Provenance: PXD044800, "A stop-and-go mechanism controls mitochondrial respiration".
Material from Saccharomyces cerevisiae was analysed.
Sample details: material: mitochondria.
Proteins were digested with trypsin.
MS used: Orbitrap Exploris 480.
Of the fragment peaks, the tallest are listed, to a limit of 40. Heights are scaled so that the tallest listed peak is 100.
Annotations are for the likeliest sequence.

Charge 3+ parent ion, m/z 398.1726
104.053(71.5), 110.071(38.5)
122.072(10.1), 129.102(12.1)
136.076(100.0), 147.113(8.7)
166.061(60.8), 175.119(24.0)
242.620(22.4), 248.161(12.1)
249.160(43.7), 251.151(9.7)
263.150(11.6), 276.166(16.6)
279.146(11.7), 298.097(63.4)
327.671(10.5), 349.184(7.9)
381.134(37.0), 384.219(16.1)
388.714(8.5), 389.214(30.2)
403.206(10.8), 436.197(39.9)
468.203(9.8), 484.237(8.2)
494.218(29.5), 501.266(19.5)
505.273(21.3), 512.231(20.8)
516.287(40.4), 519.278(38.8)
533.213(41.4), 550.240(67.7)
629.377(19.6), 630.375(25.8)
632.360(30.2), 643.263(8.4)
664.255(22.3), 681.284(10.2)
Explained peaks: y1 at 175.119, y2 at 276.166, y3 at 436.197, y4 at 550.240, y5 at 681.284, b2 at 298.097, b4 at 512.231, b5 at 643.263, y4-17 at 533.213, y5-17 at 664.255, b3-18 at 381.134, b4-18 at 494.218, a4 at 484.237, M immonium at 104.053, H immonium at 110.071
Top hit: C(cam)HTIMNC(cam)TR (prob. 99%)
Molecular formula: C45H77N17O15S3 | Precursor mass error: +1.0 ppm | Explained intensity: 46% | Bonds covered: 6 of 8